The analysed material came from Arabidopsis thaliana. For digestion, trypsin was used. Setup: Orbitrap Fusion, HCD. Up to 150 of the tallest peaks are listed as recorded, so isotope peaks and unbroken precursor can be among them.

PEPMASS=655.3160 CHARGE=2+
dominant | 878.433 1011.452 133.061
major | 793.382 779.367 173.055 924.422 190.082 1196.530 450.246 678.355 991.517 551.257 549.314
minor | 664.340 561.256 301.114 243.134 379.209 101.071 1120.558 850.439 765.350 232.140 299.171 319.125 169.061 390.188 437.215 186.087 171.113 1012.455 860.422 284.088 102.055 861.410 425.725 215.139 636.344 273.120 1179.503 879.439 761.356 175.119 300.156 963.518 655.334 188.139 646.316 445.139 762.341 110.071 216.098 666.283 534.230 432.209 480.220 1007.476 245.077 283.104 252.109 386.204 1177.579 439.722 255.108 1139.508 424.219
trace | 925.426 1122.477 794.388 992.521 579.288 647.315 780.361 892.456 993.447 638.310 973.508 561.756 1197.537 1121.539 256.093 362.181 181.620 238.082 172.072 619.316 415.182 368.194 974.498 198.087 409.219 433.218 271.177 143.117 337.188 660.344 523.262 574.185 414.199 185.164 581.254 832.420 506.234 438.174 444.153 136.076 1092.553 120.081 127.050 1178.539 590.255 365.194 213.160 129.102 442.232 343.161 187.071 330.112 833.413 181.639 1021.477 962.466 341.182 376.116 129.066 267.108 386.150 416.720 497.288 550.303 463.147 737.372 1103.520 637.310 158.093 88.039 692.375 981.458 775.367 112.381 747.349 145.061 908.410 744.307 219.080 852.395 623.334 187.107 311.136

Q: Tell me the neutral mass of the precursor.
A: Multiplying (m/z − 1.00728) by 2 gives a neutral mass of 1308.617 Da.

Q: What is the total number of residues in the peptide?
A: Residues: 12.

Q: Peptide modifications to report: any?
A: No modification to report.

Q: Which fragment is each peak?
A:
ion	m/z
y1	175.119
y2	232.140
y3	379.209
y4	450.246
y5	549.314
y6	678.355
y7	793.382
y8	924.422
y9	1011.452
y9^2	506.234
y10	1139.508
y11	1196.530
b2	171.113
b3	299.171
b4	386.204
y1-17	158.093
y3-17	362.181
y4-17	433.218
y6-18	660.344
y7-18	775.367
y9-18	993.447
y10-17	1122.477
y10-18^2	561.256
y11-17	1179.503
y11-17^2	590.255
b4-18	368.194
a2	143.117
a3	271.177
p-18^2	646.316
GQS-18 internal	255.108
GQS internal	273.120
EVA internal	300.156
MDE internal	376.116
DEVA internal	415.182
SMDE internal	463.147
Imm-D	88.039
Imm-Q	101.071
Imm-E	102.055
Imm-F	120.081
y10-18^2 M+1	561.756
y7 M+1	794.388
y8 M+1	925.426
y9 M+1	1012.455
y11 M+1	1197.537

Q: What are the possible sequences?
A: {"IGQSMDEVAFGR": "firm, 99%"}

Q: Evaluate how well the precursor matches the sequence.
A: +3.2 ppm, based on a calculated m/z of 655.3139.